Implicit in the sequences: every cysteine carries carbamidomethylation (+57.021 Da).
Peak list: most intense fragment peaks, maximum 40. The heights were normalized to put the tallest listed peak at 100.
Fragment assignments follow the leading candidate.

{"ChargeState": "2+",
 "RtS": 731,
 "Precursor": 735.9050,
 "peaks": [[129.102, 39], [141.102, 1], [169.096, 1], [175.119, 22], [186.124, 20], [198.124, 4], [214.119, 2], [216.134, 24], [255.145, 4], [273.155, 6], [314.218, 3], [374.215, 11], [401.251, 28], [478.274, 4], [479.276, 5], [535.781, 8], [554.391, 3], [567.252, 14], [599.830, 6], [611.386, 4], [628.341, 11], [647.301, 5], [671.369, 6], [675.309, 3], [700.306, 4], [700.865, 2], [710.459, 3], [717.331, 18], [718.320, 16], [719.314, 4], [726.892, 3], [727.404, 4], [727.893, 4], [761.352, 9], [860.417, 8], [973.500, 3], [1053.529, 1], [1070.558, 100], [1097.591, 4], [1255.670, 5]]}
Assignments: 175.119 y1; 374.215 y4; 647.301 y7; 761.352 y8; 860.417 y9; 973.500 y10; 1070.558 y11; 535.781 y11^2; 599.830 y12^2; 1255.670 y13; 628.341 y13^2; 216.134 b2; 273.155 b3; 401.251 b4; 611.386 b6; 710.459 b7; 1097.591 b11; 1053.529 y11-NH3; 198.124 b2-H2O; 255.145 b3-H2O; 726.892 prec-H2O^2; 186.124 int(KG); 214.119 int(VN); 314.218 int(KGK)
Candidates, best first:
#1 SKGKPIVNSADAAGR	99%
Modified residues: none | Chemical formula: C61H107N21O21 | Theoretical neutral mass: 1469.7950 Da | Precursor error: +0.3 ppm | Bonds covered: 9 of 14 | Observed mass: 1469.795 Da | Order taken from the database: S1-K2, S9-D11, A12-G14

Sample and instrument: The digest was prepared with trypsin.